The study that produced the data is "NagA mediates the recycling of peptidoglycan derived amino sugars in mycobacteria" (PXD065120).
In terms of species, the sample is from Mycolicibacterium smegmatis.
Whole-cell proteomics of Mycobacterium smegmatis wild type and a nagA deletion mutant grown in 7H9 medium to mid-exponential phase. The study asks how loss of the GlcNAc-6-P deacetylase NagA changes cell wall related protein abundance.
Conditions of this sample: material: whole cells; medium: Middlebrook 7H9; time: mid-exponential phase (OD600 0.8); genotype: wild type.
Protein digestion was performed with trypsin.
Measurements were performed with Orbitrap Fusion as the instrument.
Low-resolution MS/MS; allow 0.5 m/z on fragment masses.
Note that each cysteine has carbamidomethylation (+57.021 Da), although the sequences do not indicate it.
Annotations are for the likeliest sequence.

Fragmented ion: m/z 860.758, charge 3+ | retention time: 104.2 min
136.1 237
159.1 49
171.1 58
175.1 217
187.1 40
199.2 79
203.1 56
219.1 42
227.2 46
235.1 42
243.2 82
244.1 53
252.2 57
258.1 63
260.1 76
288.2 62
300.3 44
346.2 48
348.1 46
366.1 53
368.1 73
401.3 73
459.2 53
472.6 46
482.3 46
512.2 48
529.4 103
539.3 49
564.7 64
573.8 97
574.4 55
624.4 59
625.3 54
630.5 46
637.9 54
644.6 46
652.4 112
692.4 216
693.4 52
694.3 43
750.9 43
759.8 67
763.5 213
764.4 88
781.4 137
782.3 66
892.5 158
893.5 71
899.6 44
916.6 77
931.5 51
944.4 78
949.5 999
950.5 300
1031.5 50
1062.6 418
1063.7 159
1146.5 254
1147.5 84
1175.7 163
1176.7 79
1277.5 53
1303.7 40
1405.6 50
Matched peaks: {"y1 +R": 175.1, "y2 +L": 288.2, "y3 +L": 401.3, "y4 +Q": 529.4, "y5 +Y": 692.4, "y6 +A": 763.5, "y7 +E": 892.5, "y8 +G": 949.5, "y9 +I": 1062.6, "y10 +L": 1175.7, "y11 +Q": 1303.7, "b3 +MVH": 368.1, "b4 +N": 482.3, "b5 +G": 539.3, "b7 +IE": 781.4, "b8 +Y": 944.4, "b9 +S": 1031.5, "b10 +D": 1146.5, "b10^2": 573.8, "b11 +M": 1277.5, "b12 +Q": 1405.6, "b13^2 +L": 759.8, "y8-H2O": 931.5, "b13-H2O^2": 750.9, "a2": 203.1, "a6": 624.4, "b6 or y11^2": 652.4, "immonium Y": 136.1, "y5 isotope": 693.4, "b7 isotope": 782.3, "y7 isotope": 893.5, "y8 isotope": 950.5, "y9 isotope": 1063.7, "b10 isotope": 1147.5, "y10 isotope": 1176.7}
Top hit: MVHNGIEYSDMQLIGEAYQLLR, secure
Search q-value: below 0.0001 | Protein: 6-phosphogluconate dehydrogenase, decarboxylating (gnd, A0QYE7) | Protein positions: 194-215